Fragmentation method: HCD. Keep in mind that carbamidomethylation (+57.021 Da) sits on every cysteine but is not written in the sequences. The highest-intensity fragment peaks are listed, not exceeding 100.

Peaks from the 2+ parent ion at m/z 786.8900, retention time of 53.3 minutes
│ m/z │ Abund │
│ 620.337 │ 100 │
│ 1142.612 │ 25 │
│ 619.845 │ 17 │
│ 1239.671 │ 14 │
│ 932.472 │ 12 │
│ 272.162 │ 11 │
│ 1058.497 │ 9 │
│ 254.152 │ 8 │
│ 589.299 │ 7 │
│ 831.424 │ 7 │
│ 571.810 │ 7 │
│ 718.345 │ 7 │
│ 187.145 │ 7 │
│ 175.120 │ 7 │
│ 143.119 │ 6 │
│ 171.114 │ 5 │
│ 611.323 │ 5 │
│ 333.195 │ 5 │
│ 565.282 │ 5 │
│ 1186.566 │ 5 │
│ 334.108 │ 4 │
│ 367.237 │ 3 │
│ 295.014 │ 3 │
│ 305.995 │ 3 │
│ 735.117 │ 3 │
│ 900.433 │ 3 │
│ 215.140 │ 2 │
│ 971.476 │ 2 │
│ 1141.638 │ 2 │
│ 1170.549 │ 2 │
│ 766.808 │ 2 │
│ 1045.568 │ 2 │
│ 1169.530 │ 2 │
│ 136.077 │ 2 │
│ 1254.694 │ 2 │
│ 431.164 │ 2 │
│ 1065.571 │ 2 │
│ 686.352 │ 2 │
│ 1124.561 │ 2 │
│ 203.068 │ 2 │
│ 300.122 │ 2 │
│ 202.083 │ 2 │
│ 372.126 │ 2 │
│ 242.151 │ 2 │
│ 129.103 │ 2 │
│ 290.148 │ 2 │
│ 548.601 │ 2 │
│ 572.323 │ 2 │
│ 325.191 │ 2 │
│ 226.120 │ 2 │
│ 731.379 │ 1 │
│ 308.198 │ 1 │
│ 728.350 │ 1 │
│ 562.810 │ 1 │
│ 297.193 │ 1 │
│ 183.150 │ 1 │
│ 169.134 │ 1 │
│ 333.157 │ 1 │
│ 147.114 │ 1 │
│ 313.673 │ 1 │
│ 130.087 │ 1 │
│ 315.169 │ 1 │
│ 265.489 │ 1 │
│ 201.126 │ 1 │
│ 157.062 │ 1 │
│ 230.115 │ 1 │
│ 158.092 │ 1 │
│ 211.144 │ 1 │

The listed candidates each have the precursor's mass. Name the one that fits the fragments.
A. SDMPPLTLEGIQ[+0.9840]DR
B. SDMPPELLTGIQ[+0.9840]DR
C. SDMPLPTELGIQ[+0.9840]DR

Answer: A (SDMPPLTLEGIQ[+0.9840]DR). b and y ions with a match: 14 for A, 11 for B and 12 for C.

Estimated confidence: confident, 99%
Peak labels: 620.337: y11^2+, 1142.612: y10, 1239.671: y11, 932.472: y8, 589.299: y5, 831.424: y7, 571.810: y10^2+, 718.345: y6, 187.145: LT-CO internal, 175.120: y1, 143.119: GI-CO internal, 171.114: GI internal, 334.108: b3, 215.140: LT internal, 1045.568: y9, 431.164: b4, 203.068: b2, 290.148: y2, 308.198: PPL internal, 562.810: y10-H2O^2+, 183.150: PL-CO internal, 158.092: y1-NH3, 211.144: PL internal